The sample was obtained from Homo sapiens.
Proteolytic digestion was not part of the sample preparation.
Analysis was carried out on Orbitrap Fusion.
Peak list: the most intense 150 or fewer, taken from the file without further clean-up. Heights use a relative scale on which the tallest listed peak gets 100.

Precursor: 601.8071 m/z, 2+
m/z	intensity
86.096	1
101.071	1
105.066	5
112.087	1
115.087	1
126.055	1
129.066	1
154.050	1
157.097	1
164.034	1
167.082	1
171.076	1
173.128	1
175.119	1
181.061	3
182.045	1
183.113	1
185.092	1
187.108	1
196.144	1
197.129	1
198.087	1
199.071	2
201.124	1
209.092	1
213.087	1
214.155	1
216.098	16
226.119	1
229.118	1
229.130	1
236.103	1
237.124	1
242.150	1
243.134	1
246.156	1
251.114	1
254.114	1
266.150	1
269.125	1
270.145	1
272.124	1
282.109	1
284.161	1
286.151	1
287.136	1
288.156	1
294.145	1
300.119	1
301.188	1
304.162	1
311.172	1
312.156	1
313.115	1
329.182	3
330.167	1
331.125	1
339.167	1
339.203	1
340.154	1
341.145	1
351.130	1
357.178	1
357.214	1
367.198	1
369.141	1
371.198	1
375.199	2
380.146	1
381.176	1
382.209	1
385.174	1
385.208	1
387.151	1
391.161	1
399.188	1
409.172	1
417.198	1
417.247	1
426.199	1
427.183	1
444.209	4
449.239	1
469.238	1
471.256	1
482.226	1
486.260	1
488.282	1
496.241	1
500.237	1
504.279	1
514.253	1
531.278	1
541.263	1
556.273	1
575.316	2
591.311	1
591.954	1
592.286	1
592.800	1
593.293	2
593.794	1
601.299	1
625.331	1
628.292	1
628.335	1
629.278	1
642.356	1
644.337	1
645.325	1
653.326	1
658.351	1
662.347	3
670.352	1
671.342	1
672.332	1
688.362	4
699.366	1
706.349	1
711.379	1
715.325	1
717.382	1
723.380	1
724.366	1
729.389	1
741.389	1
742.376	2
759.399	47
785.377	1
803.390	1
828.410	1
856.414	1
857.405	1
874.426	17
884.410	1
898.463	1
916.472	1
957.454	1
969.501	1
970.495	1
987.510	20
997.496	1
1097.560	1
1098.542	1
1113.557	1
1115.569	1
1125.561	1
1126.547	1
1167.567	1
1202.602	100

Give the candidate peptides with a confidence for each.
SQIDPSSIERA [99%]

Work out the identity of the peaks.
1202.602: precursor | 759.399: y7 | 987.510: y9 | 874.426: y8 | 216.098: b2 | 444.209: b4 | 329.182: b3 | 662.347: y6 | 199.071: b2-NH3 | 593.293: precursor-NH3^2 | 742.376: y7-NH3 | 575.316: y5 | 375.199: y3 | 741.389: y7-H2O | 246.156: y2 | 1113.557: b10 | 254.114: PSS-H2O internal | 670.352: PSSIER internal | 427.183: b4-NH3 | 488.282: y4 | 272.124: PSS internal | 592.800: precursor-H2O^2 | 86.096: Imm-L/I | 715.325: b7 | 1097.560: y10-H2O | 828.410: b8 | 185.092: PS internal | 1098.542: y10-NH3 | 198.087: b2-H2O | 857.405: y8-NH3 | 856.414: y8-H2O | 229.130: y2-NH3 | 201.124: SI internal | 514.253: PSSIE internal | 312.156: b3-NH3 | 593.794: precursor-NH3^2 isotope | 1115.569: y10 | 957.454: b9 | 173.128: SI-CO internal | 167.082: PS-H2O internal | 157.097: PS-CO internal | 229.118: ID internal | 270.145: SSI-H2O internal | 385.208: PSSI internal | 243.134: IE internal | 426.199: b4-H2O | 644.337: y6-H2O | 213.087: DP internal | 214.155: QI-CO internal | 969.501: y9-H2O | 541.263: b5 | 282.109: DPS-H2O internal | 645.325: y6-NH3 | 357.178: QID internal | 471.256: y4-NH3 | 311.172: b3-H2O | 112.087: Imm-R-NH3 | 628.292: b6 | 300.119: DPS internal | 301.188: a3 | 183.113: SI-H2O internal | 330.167: SIE internal | 387.151: DPSS internal | 101.071: Imm-Q | 417.198: SSIE internal | 242.150: QI internal | 286.151: ER internal | 371.198: y7-H2O^2 | 288.156: SSI internal

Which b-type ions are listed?
b2, b3, b4, b5, b6, b7, b8, b9 and b10.